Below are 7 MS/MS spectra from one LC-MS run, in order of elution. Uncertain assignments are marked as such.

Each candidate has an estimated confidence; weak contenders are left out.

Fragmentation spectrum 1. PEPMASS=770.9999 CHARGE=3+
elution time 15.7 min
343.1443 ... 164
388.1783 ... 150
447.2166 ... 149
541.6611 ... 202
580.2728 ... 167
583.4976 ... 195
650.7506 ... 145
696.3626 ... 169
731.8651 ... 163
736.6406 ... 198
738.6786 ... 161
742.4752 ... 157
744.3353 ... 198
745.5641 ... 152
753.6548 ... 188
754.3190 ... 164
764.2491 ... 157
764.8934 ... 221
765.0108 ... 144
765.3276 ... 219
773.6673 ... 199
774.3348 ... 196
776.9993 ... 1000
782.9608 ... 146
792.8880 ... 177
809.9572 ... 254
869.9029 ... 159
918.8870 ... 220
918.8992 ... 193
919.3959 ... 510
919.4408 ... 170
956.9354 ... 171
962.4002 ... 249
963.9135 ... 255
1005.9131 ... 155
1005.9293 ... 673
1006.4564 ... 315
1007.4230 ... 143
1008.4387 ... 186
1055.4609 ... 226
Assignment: SNVSSPAT(ph)PTASSSSSTT(ph)PTRK (20%) or SNVSSPAT(ph)PTASSSSS(ph)TTPTRK (5%) or SNVSSPAT(ph)PTASSSS(ph)STTPTRK (5%) or SNVSSPAT(ph)PTASSSSST(ph)TPTRK (5%)
The doubt is over which residue is modified.
Annotated peaks (best match): b4 = 388.1783, y14 2+ = 744.3353, p-NH3 3+ = 765.3276, y17-H3PO4 2+ = 869.9029, y17 2+ = 918.8870, y19-H3PO4 2+ = 956.9354, y18 2+ = 962.4002, y19 2+ = 1005.9293, y20-H3PO4 2+ = 1006.4564, y20 2+ = 1055.4609

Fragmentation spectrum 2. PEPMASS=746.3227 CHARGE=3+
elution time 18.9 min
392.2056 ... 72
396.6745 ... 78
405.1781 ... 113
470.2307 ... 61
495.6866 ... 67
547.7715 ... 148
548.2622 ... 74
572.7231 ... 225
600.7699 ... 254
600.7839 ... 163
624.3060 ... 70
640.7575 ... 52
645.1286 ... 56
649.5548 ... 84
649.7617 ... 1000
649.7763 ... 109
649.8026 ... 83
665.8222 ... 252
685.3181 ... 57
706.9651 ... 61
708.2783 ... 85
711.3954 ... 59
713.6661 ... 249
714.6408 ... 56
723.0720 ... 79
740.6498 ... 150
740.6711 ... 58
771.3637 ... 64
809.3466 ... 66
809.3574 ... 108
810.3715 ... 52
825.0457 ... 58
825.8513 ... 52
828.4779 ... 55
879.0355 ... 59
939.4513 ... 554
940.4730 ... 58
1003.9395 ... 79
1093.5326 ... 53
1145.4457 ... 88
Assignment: TEEARPSPAPGPGT(ph)PTGT(ph)PTR (65%) or TEEARPSPAPGPGT(ph)PTGTPT(ph)R (15%) or TEEARPSPAPGPGT(ph)PT(ph)GTPTR (10%)
The doubt is over which residue is modified.
Annotated peaks (best match): y7-NH3 2+ = 396.6745, y7 2+ = 405.1781, b9 2+ = 470.2307, y8 2+ = 495.6866, y10 2+ = 572.7231, y12-H3PO4 2+ = 600.7699, b13 2+ = 624.3060, y12-H2O 2+ = 640.7575, y12 2+ = 649.7617, b14-H3PO4 2+ = 665.8222, p-H3PO4 3+ = 713.6661, p-NH3 3+ = 740.6498, b7 = 771.3637, y7 = 809.3574, y16 2+ = 825.8513, b9 = 939.4513, y19 2+ = 1003.9395, b11 = 1093.5326

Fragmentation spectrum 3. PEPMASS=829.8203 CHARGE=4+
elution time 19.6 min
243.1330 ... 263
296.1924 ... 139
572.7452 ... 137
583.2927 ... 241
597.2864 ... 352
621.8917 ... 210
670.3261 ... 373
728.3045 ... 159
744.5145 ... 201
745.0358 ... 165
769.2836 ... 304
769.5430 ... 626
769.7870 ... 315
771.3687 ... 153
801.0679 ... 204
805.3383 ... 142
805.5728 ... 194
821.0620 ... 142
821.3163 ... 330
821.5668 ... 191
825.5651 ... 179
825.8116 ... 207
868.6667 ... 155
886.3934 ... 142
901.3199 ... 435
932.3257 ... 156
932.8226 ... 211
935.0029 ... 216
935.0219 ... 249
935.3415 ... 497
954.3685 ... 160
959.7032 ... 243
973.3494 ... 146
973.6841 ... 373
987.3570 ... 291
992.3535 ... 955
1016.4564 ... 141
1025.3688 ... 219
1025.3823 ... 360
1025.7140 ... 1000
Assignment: ELVGDTGSQEGDHEPS(ph)GS(ph)ETEEDTSSSPHR (25%) or ELVGDTGS(ph)QEGDHEPS(ph)GSETEEDTSSSPHR (15%) or ELVGDTGS(ph)QEGDHEPSGS(ph)ETEEDTSSSPHR (15%) or ELVGDTGSQEGDHEPS(ph)GSET(ph)EEDTSSSPHR (5%)
The doubt is over which residue is modified.
Annotated peaks (best match): b2 = 243.1330, y10 2+ = 572.7452, y5 = 583.2927, b6-H2O = 597.2864, y6 = 670.3261, y27 4+ = 744.5145, y28 4+ = 769.2836, y7 = 771.3687, p-NH3 4+ = 825.5651, p-NH3 4+ isotope = 825.8116, y8 = 886.3934, y24 3+ = 901.3199, y25 3+ = 935.0029, y25 3+ isotope = 935.3415, y26 3+ = 973.3494, y26 3+ isotope = 973.6841, y27 3+ = 992.3535, b10 = 1016.4564, y28 3+ = 1025.3823, y28 3+ isotope = 1025.7140

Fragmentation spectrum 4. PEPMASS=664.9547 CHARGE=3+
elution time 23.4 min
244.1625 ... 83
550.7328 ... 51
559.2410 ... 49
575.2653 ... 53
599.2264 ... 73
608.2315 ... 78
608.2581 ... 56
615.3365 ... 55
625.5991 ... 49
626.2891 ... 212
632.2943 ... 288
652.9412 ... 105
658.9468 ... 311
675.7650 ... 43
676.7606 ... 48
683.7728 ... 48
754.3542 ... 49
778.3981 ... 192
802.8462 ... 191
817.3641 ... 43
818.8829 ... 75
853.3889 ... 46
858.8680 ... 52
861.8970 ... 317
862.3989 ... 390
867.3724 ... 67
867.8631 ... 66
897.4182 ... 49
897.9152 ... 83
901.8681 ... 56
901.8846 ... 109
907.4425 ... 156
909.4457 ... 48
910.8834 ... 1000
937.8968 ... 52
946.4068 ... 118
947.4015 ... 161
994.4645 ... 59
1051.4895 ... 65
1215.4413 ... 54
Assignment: TASETRS(ph)EGSEYEEIPK (65%) or TASET(ph)RSEGSEYEEIPK (15%) or TASETRSEGS(ph)EYEEIPK (15%)
The doubt is over which residue is modified.
Annotated peaks (best match): y2 = 244.1625, b11-H3PO4 2+ = 559.2410, b11-H2O 2+ = 599.2264, b11 2+ = 608.2315, y5 = 615.3365, p-H3PO4 3+ = 632.2943, p-H2O 3+ = 658.9468, y6 = 778.3981, y13 2+ = 802.8462, y14-NH3 2+ = 858.8680, y15-H3PO4 2+ = 861.8970, y15-H3PO4 2+ isotope = 862.3989, y14 2+ = 867.3724, y16-H3PO4 2+ = 897.4182, y16-H3PO4 2+ isotope = 897.9152, y15-H2O 2+ = 901.8846, y7 = 907.4425, y15 2+ = 910.8834, y16-NH3 2+ = 937.8968, y16 2+ = 946.4068, y8 = 994.4645, y9 = 1051.4895, b11 = 1215.4413

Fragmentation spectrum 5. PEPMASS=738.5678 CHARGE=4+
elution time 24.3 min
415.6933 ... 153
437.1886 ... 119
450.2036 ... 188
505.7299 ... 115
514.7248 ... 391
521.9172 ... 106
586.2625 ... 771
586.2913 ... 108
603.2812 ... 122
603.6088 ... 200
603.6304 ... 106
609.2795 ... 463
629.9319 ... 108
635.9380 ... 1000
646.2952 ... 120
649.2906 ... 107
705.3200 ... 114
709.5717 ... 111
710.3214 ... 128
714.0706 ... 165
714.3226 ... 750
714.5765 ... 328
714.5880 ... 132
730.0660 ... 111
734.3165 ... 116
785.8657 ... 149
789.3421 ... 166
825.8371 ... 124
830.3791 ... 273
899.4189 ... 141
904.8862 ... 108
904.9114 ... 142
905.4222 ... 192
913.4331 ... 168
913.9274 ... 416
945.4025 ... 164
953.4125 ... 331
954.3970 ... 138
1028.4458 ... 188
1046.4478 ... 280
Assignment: no peptide assigned

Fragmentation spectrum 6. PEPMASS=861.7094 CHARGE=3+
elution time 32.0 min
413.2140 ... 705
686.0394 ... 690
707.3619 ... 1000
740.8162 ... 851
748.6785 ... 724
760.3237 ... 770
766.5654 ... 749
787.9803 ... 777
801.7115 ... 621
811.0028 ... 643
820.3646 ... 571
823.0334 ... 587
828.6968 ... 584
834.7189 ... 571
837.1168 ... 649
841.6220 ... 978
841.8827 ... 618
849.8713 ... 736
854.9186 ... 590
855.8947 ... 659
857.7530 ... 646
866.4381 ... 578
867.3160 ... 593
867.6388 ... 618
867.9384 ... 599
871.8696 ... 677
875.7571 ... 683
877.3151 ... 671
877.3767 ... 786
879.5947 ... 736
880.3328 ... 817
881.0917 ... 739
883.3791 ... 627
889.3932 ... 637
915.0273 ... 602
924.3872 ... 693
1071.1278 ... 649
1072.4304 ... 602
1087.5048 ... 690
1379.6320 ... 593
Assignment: RHQDGLPYIDDS(ph)PSSS(ph)PHLSSK (15%) or RHQDGLPYIDDS(ph)PSSSPHLS(ph)SK (5%) or RHQDGLPYIDDS(ph)PSSSPHLSS(ph)K (5%)
The doubt is over which residue is modified.
Annotated peaks (best match): b6 = 707.3619, y19-H2O 2+ = 1072.4304, b12-H3PO4 = 1379.6320

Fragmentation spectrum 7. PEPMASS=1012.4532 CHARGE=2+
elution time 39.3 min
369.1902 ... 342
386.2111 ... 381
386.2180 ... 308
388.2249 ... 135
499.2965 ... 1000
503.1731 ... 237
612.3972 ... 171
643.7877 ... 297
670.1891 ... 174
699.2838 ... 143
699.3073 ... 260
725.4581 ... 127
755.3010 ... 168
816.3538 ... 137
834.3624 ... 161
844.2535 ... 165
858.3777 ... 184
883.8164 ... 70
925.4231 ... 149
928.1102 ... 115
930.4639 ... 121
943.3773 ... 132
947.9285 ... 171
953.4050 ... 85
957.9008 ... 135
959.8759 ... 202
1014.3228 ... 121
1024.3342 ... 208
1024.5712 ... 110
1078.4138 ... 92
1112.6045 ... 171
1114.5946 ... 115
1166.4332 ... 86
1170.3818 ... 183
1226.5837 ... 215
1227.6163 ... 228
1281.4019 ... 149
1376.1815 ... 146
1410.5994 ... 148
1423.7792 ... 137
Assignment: ESGNDT(ph)IDEEELILPNR (90%) or ES(ph)GNDTIDEEELILPNR (10%)
The doubt is over which residue is modified.
Annotated peaks (best match): y3-NH3 = 369.1902, y3 = 386.2180, y4 = 499.2965, b5 = 503.1731, b7-H3PO4 = 699.2838, y6 = 725.4581, b9-H3PO4 = 943.3773, y16 2+ = 947.9285, b9-NH3 = 1024.3342, y9 = 1112.6045, b10 = 1170.3818, y10 = 1227.6163, b11-H2O = 1281.4019

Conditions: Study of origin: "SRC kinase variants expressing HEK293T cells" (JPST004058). Taxonomy: Homo sapiens. Conditions of this sample: strain: HEK293T; material: cell lysate; extract: TiO2 phosphopeptide enrichment; genotype: GFP only (control). The proteins underwent trypsin digestion.